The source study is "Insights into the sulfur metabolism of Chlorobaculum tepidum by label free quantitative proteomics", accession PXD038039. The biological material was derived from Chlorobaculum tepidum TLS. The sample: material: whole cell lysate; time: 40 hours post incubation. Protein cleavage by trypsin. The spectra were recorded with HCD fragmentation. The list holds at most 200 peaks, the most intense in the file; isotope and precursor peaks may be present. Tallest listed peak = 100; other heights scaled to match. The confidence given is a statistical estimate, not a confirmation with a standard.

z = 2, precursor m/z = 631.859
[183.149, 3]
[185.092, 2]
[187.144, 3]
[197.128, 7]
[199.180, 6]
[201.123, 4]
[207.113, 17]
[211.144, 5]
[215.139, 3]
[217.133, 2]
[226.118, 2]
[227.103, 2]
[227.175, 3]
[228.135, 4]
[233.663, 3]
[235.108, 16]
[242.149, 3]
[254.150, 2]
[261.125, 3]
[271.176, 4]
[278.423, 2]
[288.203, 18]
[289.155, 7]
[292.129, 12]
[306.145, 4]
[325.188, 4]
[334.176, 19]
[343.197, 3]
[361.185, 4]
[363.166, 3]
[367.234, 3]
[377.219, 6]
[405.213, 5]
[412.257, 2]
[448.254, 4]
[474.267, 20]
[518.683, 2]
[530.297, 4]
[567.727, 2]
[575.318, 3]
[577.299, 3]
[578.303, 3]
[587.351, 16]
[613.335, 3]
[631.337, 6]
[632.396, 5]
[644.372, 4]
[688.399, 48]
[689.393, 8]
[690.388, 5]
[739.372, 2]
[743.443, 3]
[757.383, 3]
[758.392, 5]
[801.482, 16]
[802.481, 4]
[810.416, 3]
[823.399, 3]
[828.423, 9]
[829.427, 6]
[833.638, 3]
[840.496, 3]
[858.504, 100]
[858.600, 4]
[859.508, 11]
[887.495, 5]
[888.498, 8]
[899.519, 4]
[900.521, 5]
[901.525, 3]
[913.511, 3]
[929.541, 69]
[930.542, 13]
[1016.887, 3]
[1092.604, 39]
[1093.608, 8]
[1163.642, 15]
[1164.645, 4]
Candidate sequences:
  VAYAGLTLGELR, probability 99%
Elemental formula: C57H95N15O17 | Backbone bonds with an ion: 9 of 11 | Protein match: Pseudouridine synthase (rsuA, Q8KF53) | Species: Chlorobaculum tepidum | Residues the ladder does not order: G9-E10, L11-R12
Labelled peaks: 187.144 [LT-CO internal] | 197.128 [LT-H2O internal] | 207.113 [AY-CO internal] | 215.139 [LT internal] | 235.108 [AY internal] | 242.149 [AGL internal] | 271.176 [y2-NH3] | 288.203 [y2] | 292.129 [YAG internal] | 306.145 [AYA internal] | 334.176 [b3] | 343.197 [AGLT internal] | 363.166 [AYAG internal] | 377.219 [a4] | 405.213 [b4] | 474.267 [y4] | 575.318 [b6] | 587.351 [y5] | 688.399 [y6] | 801.482 [y7] | 802.481 [y7 13C] | 840.496 [y8-H2O] | 858.504 [y8] | 859.508 [y8 13C] | 929.541 [y9] | 930.542 [y9 13C] | 1092.604 [y10] | 1093.608 [y10 13C] | 1163.642 [y11] | 1164.645 [y11 13C]